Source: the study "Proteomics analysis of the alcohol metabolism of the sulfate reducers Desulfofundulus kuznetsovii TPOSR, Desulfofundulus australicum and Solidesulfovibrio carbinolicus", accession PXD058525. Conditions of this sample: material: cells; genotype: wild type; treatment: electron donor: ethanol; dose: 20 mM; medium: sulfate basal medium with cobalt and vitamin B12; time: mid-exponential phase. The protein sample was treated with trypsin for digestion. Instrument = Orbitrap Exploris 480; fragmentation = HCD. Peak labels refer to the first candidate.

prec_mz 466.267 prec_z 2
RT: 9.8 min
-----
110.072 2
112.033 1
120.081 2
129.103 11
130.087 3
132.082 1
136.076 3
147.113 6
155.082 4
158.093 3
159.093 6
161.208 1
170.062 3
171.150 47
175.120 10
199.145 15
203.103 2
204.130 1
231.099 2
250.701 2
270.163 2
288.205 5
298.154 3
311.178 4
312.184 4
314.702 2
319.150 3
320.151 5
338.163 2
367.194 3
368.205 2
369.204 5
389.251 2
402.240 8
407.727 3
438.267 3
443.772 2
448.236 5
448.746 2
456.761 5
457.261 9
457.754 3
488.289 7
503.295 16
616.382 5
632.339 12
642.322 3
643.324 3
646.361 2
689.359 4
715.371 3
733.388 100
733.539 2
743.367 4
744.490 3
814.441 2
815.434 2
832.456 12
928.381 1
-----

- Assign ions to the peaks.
  158.09 [y1-NH3], 171.15 [a2], 175.12 [y1], 199.15 [b2], 203.10 [int. TE-CO], 231.10 [int. TE], 288.21 [y2], 367.19 [y6^2+], 389.25 [y3], 407.73 [y7-H2O^2+], 457.26 [p-H2O^2+], 457.75 [p-NH3^2+], 503.30 [y4], 632.34 [y5], 715.37 [y6-H2O], 733.39 [y6], 814.44 [y7-H2O], 815.43 [y7-NH3], 832.46 [y7]

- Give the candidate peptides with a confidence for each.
  VVTENTIR, probability 99%